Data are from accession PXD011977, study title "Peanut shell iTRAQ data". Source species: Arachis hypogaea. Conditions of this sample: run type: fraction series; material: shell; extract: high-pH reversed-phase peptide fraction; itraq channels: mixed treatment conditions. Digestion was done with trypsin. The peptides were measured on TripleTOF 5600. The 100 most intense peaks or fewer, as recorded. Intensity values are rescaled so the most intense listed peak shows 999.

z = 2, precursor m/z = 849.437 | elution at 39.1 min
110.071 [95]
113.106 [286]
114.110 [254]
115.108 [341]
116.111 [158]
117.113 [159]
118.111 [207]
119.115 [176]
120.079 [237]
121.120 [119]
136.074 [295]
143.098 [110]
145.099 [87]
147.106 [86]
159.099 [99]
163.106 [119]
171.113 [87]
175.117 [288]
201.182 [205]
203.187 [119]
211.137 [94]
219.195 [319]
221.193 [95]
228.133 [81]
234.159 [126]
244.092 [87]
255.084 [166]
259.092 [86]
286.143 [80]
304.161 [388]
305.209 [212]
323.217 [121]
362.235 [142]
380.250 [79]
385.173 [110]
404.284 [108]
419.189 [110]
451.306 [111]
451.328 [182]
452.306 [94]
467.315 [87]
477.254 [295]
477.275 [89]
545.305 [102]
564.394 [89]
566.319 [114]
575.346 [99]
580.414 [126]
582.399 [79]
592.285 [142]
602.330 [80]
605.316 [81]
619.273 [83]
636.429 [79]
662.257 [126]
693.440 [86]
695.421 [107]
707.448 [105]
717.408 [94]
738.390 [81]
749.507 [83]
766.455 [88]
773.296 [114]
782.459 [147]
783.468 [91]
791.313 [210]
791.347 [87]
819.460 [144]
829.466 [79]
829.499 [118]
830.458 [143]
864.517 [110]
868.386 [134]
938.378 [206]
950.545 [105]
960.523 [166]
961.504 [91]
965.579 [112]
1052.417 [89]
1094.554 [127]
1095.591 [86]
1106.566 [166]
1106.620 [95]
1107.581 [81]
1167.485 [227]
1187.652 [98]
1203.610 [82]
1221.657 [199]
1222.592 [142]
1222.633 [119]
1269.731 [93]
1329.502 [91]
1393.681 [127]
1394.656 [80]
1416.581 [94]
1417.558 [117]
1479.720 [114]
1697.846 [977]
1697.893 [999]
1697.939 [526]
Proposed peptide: [+304.2054]-GN[+0.9840]DFELIPFGAGR 65%
Precursor neutral mass: 1696.859 Da
Peak assignments: reporter ion (113.106), reporter ion (114.110), reporter ion (115.108), reporter ion (116.111), reporter ion (117.113), reporter ion (118.111), reporter ion (119.115), reporter ion (121.120), y(1) (175.117), cleaved tag (305.209), b(1) (362.235), b(2) (477.254), b(3) (592.285), y(7) (717.408), b(5) (868.386), b(7) (1094.554), y(10) (1106.620), y(11)-H2O (1203.610)